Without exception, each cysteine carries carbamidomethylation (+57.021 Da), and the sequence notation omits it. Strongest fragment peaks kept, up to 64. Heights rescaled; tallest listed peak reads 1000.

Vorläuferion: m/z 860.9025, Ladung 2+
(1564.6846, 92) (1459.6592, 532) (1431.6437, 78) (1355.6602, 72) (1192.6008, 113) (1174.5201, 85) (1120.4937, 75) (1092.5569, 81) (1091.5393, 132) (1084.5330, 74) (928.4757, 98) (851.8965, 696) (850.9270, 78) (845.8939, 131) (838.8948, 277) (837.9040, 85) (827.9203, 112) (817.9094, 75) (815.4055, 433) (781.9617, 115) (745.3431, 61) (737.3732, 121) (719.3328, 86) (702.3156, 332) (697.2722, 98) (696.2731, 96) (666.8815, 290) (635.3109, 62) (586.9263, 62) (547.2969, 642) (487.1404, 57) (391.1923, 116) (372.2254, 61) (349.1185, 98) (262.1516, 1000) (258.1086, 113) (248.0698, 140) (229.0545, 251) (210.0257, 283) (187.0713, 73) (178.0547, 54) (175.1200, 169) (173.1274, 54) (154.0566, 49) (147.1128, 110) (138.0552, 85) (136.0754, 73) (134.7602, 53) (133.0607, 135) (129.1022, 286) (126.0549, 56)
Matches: {"SCTYTYLLGDRESR": "99%"}
Modified residues: only the fixed ones
Molecular formula: C72H113N21O26S
Mass error: +1.1 ppm
Explained intensity: 56%
Taxon: Mus musculus
Measured neutral mass: 1719.790 Da
Marked peaks:
175.12 → y1 +R
262.15 → y2 +S
391.19 → y3 +E
547.30 → y4 +R
737.37 → y12++
248.07 → b2 +SC
349.12 → b3 +T
1174.52 → b10
1459.66 → b12 +RE
702.32 → y6-NH3
815.41 → y7-NH3
928.48 → y8-NH3
1091.54 → y9-NH3
1192.60 → y10-NH3
1355.66 → y11-NH3
851.90 → prec-H2O++
136.08 → Imm-Y

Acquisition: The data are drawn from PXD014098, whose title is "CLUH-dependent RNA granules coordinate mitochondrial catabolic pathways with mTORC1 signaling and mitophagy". Organism: Mus musculus. Digestion enzyme: trypsin. Precursors were fragmented using HCD; instrument: Q Exactive.